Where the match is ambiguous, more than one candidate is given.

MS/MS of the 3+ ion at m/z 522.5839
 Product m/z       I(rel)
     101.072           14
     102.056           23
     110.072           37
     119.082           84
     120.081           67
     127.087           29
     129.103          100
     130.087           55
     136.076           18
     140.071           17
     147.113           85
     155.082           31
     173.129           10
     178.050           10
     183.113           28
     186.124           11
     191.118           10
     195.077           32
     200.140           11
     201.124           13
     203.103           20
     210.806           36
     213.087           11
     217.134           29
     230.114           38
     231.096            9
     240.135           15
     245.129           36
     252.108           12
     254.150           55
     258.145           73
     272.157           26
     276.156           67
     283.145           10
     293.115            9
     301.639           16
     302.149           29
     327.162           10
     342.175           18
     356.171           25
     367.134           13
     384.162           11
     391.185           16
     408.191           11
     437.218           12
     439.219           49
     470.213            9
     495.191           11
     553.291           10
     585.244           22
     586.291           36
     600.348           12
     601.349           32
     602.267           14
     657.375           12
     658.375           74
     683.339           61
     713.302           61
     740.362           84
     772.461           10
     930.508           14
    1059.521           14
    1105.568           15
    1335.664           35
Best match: AFHNDQLGPFYEK
Match confidence: confident, 99%
Modifications: none
Formula: C73H100N18O21
Share of listed intensity explained: 60%
Cleavages seen: 10 of 12
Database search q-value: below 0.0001
Source protein: Ornithine aminotransferase (rocD, P38021)
Protein's organism: Bacillus subtilis
Measured neutral mass: 1564.730 Da
Order not shown by the fragments: A1-H3
Assigned peaks:
101.07  immonium Q
102.06  immonium E
110.07  immonium H
120.08  immonium F
127.09  int. GP-CO
129.10  y1-H2O
130.09  y1-NH3
136.08  immonium Y
147.11  y1
155.08  int. GP
191.12  a2
217.13  int. PF-CO
245.13  int. PF
252.11  int. HN
258.15  y2-H2O
276.16  y2
293.12  int. YE
302.15  int. GPF
342.18  y5²⁺
356.17  b3
367.13  int. HND
408.19  int. PFY
439.22  y3
470.21  b4
495.19  int. HNDQ
585.24  b5
586.29  y4
683.34  y5
713.30  b6
740.36  y6

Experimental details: The material is from Bacillus subtilis subsp. subtilis str. 168. The sample: strain: 168. Cleaved with trypsin. Mass spectrometer: Q Exactive.